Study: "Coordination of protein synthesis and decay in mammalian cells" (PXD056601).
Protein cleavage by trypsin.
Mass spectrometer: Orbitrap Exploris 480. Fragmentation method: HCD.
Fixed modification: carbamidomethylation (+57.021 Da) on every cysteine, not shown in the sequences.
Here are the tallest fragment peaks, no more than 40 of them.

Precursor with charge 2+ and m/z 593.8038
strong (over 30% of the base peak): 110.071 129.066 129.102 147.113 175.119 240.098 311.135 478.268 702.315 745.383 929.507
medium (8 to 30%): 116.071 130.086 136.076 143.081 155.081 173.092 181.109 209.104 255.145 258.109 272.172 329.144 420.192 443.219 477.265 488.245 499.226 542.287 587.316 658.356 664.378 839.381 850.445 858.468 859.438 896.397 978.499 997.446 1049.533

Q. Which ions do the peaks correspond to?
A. {"175.119": "y1", "240.098": "b2-H2O", "255.145": "y2-NH3", "258.109": "b2", "272.172": "y2", "311.135": "b3-H2O", "329.144": "b3", "488.245": "y4", "587.316": "y5", "658.356": "y6", "745.383": "y7", "858.468": "y8", "929.507": "y9"}

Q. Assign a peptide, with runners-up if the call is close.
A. EQAISAVSEPR
ID confidence: 99%

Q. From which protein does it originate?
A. Tyrosine-protein phosphatase non-receptor type 21 (Ptpn21, Q62136), residues 724 to 734.

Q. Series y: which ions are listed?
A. y1, y2, y4, y5, y6, y7, y8 and y9.

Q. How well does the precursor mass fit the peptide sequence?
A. Computed m/z 593.8068, giving -5.0 ppm error.